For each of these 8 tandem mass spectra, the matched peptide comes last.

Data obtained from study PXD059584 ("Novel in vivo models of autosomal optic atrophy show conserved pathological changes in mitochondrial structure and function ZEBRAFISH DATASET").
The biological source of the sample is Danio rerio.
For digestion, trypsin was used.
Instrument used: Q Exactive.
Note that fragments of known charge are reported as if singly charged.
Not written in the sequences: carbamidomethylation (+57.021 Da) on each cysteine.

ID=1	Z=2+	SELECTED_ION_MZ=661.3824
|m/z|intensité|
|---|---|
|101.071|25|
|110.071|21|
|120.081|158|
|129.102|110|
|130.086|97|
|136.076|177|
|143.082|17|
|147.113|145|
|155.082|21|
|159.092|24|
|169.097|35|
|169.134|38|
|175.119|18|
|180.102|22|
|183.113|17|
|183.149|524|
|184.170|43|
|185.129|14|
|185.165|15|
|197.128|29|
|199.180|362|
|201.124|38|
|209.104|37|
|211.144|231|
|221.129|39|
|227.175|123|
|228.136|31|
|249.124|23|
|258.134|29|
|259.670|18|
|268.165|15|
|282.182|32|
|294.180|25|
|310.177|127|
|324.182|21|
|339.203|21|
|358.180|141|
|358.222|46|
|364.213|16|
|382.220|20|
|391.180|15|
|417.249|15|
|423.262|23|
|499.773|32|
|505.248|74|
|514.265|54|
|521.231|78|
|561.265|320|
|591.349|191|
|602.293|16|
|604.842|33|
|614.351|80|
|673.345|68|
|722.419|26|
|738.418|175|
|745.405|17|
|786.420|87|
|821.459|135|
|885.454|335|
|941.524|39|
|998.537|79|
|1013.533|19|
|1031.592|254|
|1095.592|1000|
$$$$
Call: ILPIM[Oxidation]FPALYK, 99%
Monoisotopic mass: 1320.7516 Da | Mass error: -1.0 ppm | Cleavages seen: 9 of 10
Identified fragments: 120.081 = immonium F, 129.102 = y1-H2O, 130.086 = y1-NH3, 136.076 = immonium Y, 147.113 = y1, 169.097 = int. PA, 183.149 = int. LP-CO, 185.129 = int. AL, 199.180 = a2, 211.144 = int. LP, 227.175 = b2, 282.182 = int. PAL, 310.177 = y2, 358.180 = int. PIM[Oxidation], 423.262 = y3, 499.773 = y8^2, 505.248 = int. PIM[Oxidation]F, 591.349 = y5, 604.842 = y10^2, 738.418 = y6, 821.459 = y7-CH4SO, 885.454 = y7, 998.537 = y8, 1031.592 = y9-CH4SO, 1095.592 = y9

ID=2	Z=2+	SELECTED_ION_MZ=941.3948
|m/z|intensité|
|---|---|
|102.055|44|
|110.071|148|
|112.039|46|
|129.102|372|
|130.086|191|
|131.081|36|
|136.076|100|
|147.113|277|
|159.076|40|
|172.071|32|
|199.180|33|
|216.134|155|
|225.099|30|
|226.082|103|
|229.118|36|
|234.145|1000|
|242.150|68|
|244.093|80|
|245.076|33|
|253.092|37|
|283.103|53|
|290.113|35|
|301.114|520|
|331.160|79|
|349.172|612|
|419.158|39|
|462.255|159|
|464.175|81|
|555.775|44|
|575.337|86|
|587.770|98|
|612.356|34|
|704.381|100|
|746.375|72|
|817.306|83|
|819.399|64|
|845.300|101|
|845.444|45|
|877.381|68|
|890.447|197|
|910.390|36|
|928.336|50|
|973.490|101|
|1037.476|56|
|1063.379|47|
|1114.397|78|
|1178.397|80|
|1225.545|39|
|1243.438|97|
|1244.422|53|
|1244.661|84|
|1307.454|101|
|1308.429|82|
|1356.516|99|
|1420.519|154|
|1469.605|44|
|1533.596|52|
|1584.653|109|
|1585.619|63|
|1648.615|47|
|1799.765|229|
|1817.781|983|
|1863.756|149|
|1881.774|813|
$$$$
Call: [Acetyl]-SNGYEDHM[Oxidation]ADELIDSK, 99%
Monoisotopic mass: 1880.7734 Da | Mass error: +0.9 ppm | Cleavages seen: 13 of 15
Identified fragments: 102.055 = a1, 110.071 = immonium H, 129.102 = y1-H2O, 130.086 = y1-NH3, 136.076 = immonium Y, 147.113 = y1, 172.071 = int. NG, 216.134 = y2-H2O, 225.099 = int. DH-CO, 226.082 = b2-H2O, 229.118 = int. ID, 234.145 = y2, 244.093 = b2, 245.076 = int. ED, 253.092 = int. DH, 283.103 = b3-H2O, 301.114 = b3, 331.160 = y3-H2O, 349.172 = y3, 462.255 = y4, 464.175 = b4, 555.775 = y10-CH4SO^2, 575.337 = y5, 587.770 = y10^2, 704.381 = y6, 817.306 = a7, 819.399 = y7, 845.300 = b7, 890.447 = y8, 928.336 = b8-CH4SO, 1037.476 = y9, 1063.379 = b9, 1114.397 = b10-CH4SO, 1178.397 = b10, 1243.438 = b11-CH4SO, 1307.454 = b11, 1420.519 = b12, 1469.605 = b13-CH4SO, 1533.596 = b13, 1648.615 = b14, 1881.774 = precursor

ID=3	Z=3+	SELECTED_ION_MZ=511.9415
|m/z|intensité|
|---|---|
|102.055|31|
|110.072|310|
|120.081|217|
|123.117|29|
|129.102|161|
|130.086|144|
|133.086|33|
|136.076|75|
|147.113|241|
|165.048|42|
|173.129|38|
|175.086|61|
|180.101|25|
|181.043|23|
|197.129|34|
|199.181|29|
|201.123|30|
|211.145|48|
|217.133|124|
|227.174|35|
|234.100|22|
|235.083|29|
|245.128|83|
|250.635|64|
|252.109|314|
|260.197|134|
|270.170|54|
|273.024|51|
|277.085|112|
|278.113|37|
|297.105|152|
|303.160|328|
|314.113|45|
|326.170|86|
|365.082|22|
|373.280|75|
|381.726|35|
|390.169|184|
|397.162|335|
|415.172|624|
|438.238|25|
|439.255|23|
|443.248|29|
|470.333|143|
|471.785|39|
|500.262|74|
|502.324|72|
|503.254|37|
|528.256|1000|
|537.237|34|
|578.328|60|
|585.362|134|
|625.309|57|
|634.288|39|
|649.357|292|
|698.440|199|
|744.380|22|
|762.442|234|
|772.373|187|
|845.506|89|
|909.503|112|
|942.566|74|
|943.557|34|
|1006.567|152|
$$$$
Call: HNYLPFIM[Oxidation]ELLK, 99%
Monoisotopic mass: 1532.8061 Da | Mass error: -2.2 ppm | Cleavages seen: 10 of 11
Identified fragments: 102.055 = immonium E, 110.072 = immonium H, 120.081 = immonium F, 129.102 = y1-H2O, 130.086 = y1-NH3, 136.076 = immonium Y, 147.113 = y1, 199.181 = int. LL-CO, 211.145 = int. LP, 217.133 = int. PF-CO, 227.174 = int. LL, 234.100 = b2-H2O, 235.083 = b2-NH3, 245.128 = int. PF, 252.109 = b2, 260.197 = y2, 277.085 = int. M[Oxidation]E, 278.113 = int. NY, 373.280 = y3, 381.726 = y6^2, 390.169 = int. IM[Oxidation]E, 397.162 = b3-H2O, 415.172 = b3, 500.262 = a4, 502.324 = y4, 503.254 = int. IM[Oxidation]EL, 528.256 = b4, 537.237 = int. FIM[Oxidation]E, 585.362 = y5-CH4SO, 625.309 = b5, 634.288 = int. PFIM[Oxidation]E, 649.357 = y5, 698.440 = y6-CH4SO, 744.380 = a6, 762.442 = y6, 772.373 = b6, 845.506 = y7-CH4SO, 909.503 = y7, 942.566 = y8-CH4SO, 1006.567 = y8

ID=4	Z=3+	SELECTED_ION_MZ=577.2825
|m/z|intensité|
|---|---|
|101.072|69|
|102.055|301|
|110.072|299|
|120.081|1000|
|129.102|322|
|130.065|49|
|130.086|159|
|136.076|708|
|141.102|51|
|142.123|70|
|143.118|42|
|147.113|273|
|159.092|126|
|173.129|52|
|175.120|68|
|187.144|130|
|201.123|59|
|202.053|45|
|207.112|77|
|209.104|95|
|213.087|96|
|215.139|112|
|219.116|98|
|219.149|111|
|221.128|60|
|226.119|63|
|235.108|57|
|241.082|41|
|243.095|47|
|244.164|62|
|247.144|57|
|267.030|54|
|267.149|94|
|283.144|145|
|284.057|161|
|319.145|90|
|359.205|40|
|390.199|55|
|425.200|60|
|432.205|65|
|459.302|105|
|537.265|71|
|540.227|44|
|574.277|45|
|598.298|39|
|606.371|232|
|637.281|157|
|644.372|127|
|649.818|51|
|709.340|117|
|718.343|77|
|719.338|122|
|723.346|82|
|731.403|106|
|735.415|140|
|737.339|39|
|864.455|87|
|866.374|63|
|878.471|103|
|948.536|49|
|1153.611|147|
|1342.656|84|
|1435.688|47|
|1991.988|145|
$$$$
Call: FFHAAYEEEFGRVK, 99%
Monoisotopic mass: 1728.8260 Da | Mass error: -0.2 ppm | Cleavages seen: 9 of 13
Identified fragments: 102.055 = immonium E, 110.072 = immonium H, 120.081 = immonium F, 129.102 = y1-H2O, 130.086 = y1-NH3, 136.076 = immonium Y, 147.113 = y1, 207.112 = int. AY-CO, 209.104 = int. HA, 235.108 = int. AY, 267.149 = a2, 359.205 = y6-H2O^2, 432.205 = b3, 459.302 = y4, 574.277 = b5, 606.371 = y5, 649.818 = y11^2, 709.340 = y12-H2O^2, 718.343 = y12^2, 719.338 = b6-H2O, 735.415 = y6, 737.339 = b6, 864.455 = y7, 866.374 = b7, 1435.688 = y12

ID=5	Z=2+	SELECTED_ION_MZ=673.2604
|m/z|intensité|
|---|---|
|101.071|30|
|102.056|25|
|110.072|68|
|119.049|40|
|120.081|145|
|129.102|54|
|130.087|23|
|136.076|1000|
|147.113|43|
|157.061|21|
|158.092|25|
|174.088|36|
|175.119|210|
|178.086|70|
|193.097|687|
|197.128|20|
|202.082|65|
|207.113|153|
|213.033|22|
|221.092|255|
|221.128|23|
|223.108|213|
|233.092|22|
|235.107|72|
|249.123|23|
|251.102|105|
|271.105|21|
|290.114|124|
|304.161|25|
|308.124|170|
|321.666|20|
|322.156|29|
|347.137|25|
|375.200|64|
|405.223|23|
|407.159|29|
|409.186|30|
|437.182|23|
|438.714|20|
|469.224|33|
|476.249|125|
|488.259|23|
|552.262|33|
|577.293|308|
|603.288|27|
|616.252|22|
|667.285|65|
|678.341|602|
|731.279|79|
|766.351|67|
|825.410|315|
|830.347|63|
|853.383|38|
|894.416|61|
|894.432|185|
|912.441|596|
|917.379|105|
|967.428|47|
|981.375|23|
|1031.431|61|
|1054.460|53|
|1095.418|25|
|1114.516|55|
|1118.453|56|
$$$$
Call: YSNSYDM[Oxidation]FM[Oxidation]R, 99%
Monoisotopic mass: 1344.5115 Da | Mass error: -3.9 ppm | Cleavages seen: 7 of 9
Identified fragments: 120.081 = immonium F, 136.076 = immonium Y, 158.092 = y1-NH3, 175.119 = y1, 223.108 = a2, 233.092 = b2-H2O, 251.102 = b2, 322.156 = y2, 347.137 = b3-H2O, 405.223 = y3-CH4SO, 469.224 = y3, 552.262 = y4-CH4SO, 616.252 = y4, 667.285 = y5-CH4SO, 731.279 = y5, 830.347 = y6-CH4SO, 917.379 = y7-CH4SO, 981.375 = y7, 1095.418 = y8, 1118.453 = y9-CH4SO

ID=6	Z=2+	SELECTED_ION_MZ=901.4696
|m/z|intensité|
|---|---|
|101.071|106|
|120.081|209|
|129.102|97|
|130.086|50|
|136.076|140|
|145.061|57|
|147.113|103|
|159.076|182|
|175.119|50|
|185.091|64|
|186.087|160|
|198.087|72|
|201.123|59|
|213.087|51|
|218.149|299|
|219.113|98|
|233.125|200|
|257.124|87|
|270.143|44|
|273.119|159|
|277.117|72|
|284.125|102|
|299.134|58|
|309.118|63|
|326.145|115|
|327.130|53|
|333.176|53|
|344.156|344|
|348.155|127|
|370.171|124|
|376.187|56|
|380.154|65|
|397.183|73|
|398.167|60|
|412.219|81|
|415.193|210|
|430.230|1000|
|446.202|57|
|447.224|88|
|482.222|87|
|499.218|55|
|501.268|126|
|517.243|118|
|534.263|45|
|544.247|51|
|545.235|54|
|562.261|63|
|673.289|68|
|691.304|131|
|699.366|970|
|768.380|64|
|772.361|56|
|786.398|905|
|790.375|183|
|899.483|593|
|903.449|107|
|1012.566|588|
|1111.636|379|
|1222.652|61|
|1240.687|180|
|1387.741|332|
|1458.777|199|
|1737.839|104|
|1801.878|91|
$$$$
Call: ASGQAFEVILSPTAPDAK, 99%
Monoisotopic mass: 1800.9258 Da | Mass error: -0.6 ppm | Cleavages seen: 14 of 17
Identified fragments: 101.071 = immonium Q, 120.081 = immonium F, 129.102 = y1-H2O, 130.086 = y1-NH3, 145.061 = int. SG, 147.113 = y1, 159.076 = b2, 185.091 = int. SP, 186.087 = int. GQ, 198.087 = b3-H2O, 201.123 = y2-NH3, 213.087 = int. PD, 218.149 = y2, 219.113 = int. AF, 257.124 = int. GQA, 270.143 = int. PTA, 273.119 = int. SGQ, 277.117 = int. FE, 284.125 = int. APD, 326.145 = b4-H2O, 327.130 = b4-NH3, 333.176 = y3, 344.156 = b4, 348.155 = int. AFE, 376.187 = int. FEV, 397.183 = b5-H2O, 398.167 = b5-NH3, 412.219 = y4-H2O, 415.193 = b5, 430.230 = y4, 447.224 = int. AFEV, 482.222 = int. PTAPD, 501.268 = y5, 534.263 = a6, 544.247 = b6-H2O, 545.235 = b6-NH3, 562.261 = b6, 673.289 = b7-H2O, 691.304 = b7, 699.366 = y7, 772.361 = b8-H2O, 786.398 = y8, 790.375 = b8, 899.483 = y9, 903.449 = b9, 1012.566 = y10, 1111.636 = y11, 1240.687 = y12, 1387.741 = y13, 1458.777 = y14

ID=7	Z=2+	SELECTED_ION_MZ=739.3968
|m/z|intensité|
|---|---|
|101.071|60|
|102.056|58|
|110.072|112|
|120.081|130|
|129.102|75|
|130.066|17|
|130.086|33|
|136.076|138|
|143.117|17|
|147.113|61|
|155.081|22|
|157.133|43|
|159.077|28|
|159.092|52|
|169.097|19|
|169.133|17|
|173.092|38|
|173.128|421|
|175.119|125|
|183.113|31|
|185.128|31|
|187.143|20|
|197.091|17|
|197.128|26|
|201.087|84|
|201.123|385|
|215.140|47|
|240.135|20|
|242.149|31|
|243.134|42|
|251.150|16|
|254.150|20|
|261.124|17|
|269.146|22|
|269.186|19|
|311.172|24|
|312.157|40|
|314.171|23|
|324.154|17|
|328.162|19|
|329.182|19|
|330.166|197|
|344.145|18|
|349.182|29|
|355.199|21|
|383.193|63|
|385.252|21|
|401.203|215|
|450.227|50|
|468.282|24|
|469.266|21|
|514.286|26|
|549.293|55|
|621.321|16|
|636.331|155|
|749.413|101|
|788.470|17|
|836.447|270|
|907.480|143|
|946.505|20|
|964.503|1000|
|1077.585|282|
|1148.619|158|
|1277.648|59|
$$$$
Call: SLEALGASLSVTSSR, 99%
Monoisotopic mass: 1476.7784 Da | Mass error: +0.4 ppm | Cleavages seen: 12 of 14
Identified fragments: 102.056 = immonium E, 157.133 = int. AL-CO, 159.077 = int. AS, 173.092 = int. EA-CO, 173.128 = a2, 175.119 = y1, 183.113 = b2-H2O, 185.128 = int. AL, 201.087 = int. EA, 201.123 = b2, 215.140 = int. LE-CO, 242.149 = int. ALG, 243.134 = int. LE, 312.157 = b3-H2O, 314.171 = int. LEA, 329.182 = int. LGAS, 330.166 = b3, 349.182 = y3, 383.193 = b4-H2O, 401.203 = b4, 450.227 = y4, 514.286 = b5, 549.293 = y5, 636.331 = y6, 749.413 = y7, 836.447 = y8, 907.480 = y9, 946.505 = y10-H2O, 964.503 = y10, 1077.585 = y11, 1148.619 = y12, 1277.648 = y13

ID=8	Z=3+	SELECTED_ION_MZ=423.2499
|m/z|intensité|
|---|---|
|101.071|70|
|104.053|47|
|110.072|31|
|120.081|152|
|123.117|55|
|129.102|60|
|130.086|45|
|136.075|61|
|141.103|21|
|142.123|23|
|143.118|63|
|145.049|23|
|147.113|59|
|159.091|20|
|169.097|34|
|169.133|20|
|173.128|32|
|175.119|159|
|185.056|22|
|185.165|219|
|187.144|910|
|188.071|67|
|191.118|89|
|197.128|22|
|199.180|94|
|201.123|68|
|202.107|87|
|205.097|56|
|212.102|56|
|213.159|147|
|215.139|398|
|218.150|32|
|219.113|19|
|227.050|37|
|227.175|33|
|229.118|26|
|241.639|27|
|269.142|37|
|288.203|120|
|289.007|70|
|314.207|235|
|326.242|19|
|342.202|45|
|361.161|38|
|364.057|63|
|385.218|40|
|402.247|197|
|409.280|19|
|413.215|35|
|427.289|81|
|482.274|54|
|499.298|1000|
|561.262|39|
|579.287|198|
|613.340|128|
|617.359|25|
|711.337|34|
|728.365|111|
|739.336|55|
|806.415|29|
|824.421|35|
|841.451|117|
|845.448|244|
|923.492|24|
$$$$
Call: TLVLLDNPNIR, 99%
Monoisotopic mass: 1266.7296 Da | Mass error: -1.4 ppm | Cleavages seen: 9 of 10
Identified fragments: 175.119 = y1, 185.165 = int. LV-CO, 187.144 = a2, 197.128 = b2-H2O, 199.180 = int. LL-CO, 201.123 = int. LD-CO, 212.102 = int. NP, 213.159 = int. LV, 215.139 = b2, 227.175 = int. LL, 229.118 = int. LD, 241.639 = y4-NH3^2, 288.203 = y2, 314.207 = b3, 326.242 = int. LVL, 342.202 = int. LLD, 385.218 = y3-NH3, 402.247 = y3, 409.280 = b4-H2O, 427.289 = b4, 482.274 = y4-NH3, 499.298 = y4, 613.340 = y5, 711.337 = y6-NH3, 728.365 = y6, 824.421 = y7-NH3, 841.451 = y7